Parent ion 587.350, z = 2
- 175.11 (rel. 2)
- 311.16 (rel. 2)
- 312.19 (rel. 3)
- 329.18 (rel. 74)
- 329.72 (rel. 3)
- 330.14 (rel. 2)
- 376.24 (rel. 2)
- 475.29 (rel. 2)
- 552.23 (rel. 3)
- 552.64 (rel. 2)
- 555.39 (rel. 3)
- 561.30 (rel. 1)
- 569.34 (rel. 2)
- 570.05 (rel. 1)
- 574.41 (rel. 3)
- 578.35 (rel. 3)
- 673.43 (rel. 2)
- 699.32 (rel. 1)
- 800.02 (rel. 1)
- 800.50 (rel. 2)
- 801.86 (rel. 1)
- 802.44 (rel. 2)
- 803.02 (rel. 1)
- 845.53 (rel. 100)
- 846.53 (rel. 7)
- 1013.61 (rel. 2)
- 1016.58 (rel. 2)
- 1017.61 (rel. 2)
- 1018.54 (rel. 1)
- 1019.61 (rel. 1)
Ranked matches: {"(tmtpro)-AVVVGDPGR": "high"}
Elemental formula: C45[13C]7H89N13[15N]2O15
Calculated mass: 1172.6838 Da
Share of listed intensity explained: 85%
Backbone bonds with an ion: 6 of 8
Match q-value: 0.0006
From protein: Uridine phosphorylase (KY5_1474, A0A291Q4F9)
Location: 22-30
Protein's organism: Streptomyces formicae
Observed mass: 1172.685 Da
Order not fixed by the main ion series: G5-D6, P7-G8
Labelled peaks:
- 175.11 (rel. 2) "y1"
- 311.16 (rel. 2) "n/a"
- 312.19 (rel. 3) "y3-NH3"
- 329.18 (rel. 74) "y3"
- 329.72 (rel. 3) "n/a"
- 330.14 (rel. 2) "n/a"
- 376.24 (rel. 2) "b1"
- 475.29 (rel. 2) "b2"
- 552.23 (rel. 3) "n/a"
- 552.64 (rel. 2) "n/a"
- 555.39 (rel. 3) "n/a"
- 561.30 (rel. 1) "n/a"
- 569.34 (rel. 2) "n/a"
- 570.05 (rel. 1) "n/a"
- 574.41 (rel. 3) "b3"
- 578.35 (rel. 3) "precursor-H2O 2+"
- 673.43 (rel. 2) "b4"
- 699.32 (rel. 1) "n/a"
- 800.02 (rel. 1) "n/a"
- 800.50 (rel. 2) "n/a"
- 801.86 (rel. 1) "n/a"
- 802.44 (rel. 2) "n/a"
- 803.02 (rel. 1) "n/a"
- 845.53 (rel. 100) "b6"
- 846.53 (rel. 7) "b6 13C"
- 1013.61 (rel. 2) "n/a"
- 1016.58 (rel. 2) "n/a"
- 1017.61 (rel. 2) "n/a"
- 1018.54 (rel. 1) "n/a"
- 1019.61 (rel. 1) "n/a"

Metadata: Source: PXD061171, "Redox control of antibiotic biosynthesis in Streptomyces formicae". The sample is from Streptomyces formicae. Conditions of this sample: material: whole-cell biomass; medium: SFM agar; time: 5 days growth. Protease: trypsin. Run on Orbitrap Eclipse, fragmented with CID. Low-resolution MS/MS; allow 0.5 m/z on fragment masses.